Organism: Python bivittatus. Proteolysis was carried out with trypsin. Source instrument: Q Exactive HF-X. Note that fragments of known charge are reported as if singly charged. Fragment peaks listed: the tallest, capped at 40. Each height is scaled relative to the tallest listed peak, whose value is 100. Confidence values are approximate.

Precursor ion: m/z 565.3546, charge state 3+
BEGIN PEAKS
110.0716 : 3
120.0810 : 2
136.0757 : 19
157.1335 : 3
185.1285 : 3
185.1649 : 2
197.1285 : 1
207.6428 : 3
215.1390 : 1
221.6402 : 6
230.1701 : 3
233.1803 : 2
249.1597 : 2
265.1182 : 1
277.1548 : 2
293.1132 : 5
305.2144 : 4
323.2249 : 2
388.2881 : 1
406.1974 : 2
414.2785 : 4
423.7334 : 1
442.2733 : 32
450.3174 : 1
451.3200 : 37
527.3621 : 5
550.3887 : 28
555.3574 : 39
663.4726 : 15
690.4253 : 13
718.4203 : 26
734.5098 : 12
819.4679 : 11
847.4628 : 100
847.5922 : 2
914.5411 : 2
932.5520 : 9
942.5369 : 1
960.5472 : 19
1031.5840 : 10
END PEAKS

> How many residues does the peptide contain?
Number of residues: 9.

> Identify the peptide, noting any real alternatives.
(tmtpro)-HLYEIALVK(tmtpro) (confident, 99%)

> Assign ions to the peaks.
847.4628: b4
555.3574: b2
451.3200: y1
442.2733: b1
550.3887: y2
718.4203: b3
960.5472: b5
136.0757: Y immonium
663.4726: y3
690.4253: a3
734.5098: y4
819.4679: a4
1031.5840: b6
932.5520: a5
221.6402: b1(2+)
527.3621: a2
293.1132: int. YE
305.2144: intact tag
414.2785: a1
157.1335: int. IA-CO
185.1285: int. IA
110.0716: H immonium
406.1974: int. LYE
847.5922: y5
277.1548: int. LY
249.1597: int. LY-CO
942.5369: b5-H2O
265.1182: int. YE-CO

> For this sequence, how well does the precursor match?
The theoretical value, m/z 565.3547, yields a relative error of -0.2 ppm.

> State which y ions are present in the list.
y1, y2, y3, y4 and y5.

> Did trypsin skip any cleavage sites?
It has none.

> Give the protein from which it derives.
Large ribosomal subunit protein uL11m (MRPL11, A0A9F2RBK8), residues 115 to 123.